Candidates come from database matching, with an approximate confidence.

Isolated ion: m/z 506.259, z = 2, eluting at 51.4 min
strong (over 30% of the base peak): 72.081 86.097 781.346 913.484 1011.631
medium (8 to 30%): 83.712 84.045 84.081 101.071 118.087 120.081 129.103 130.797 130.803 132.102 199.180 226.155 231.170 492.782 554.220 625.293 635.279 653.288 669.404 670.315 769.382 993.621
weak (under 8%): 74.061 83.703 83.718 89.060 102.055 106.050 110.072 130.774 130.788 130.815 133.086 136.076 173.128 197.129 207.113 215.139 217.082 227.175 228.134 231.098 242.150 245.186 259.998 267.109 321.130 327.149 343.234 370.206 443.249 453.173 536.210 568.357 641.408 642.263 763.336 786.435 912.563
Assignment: EHADTVQLV, confident, 99%
Modifications: none | Theoretical neutral mass: 1010.5033 Da | Bond coverage: 6 of 8 | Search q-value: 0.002 | Source protein: Gamma-tubulin complex component 2 (TUBGCP2, Q9BSJ2) | Location: 807-815 | Order not fixed by the main ion series: E1-H2, A3-D4
Labelled peaks:
| m/z | ion |
|---|---|
| 118.087 | y1 |
| 231.170 | y2 |
| 267.109 | b2 |
| 453.173 | b4 |
| 554.220 | b5 |
| 653.288 | b6 |
| 327.149 | b6++ |
| 781.346 | b7 |
| 536.210 | b5-H2O |
| 635.279 | b6-H2O |
| 763.336 | b7-H2O |
| 102.055 | a1 |
| 625.293 | a6 |
| 72.081 | immonium V |
| 74.061 | immonium T |
| 84.045 | immonium E-H2O |
| 86.097 | immonium L/I |
| 101.071 | immonium Q |
| 110.072 | immonium H |

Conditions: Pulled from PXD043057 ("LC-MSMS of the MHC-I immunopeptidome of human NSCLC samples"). Species: Homo sapiens. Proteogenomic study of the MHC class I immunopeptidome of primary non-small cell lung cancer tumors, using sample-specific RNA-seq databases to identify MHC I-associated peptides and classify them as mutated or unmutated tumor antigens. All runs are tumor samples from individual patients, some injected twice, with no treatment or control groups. Experimental condition: material: lung tumor tissue; clinical group: non-small cell lung carcinoma; extract: MHC class I immunoprecipitation (W6/32), eluted peptides. The peptides were measured without protease digestion. Source instrument: orbitrap.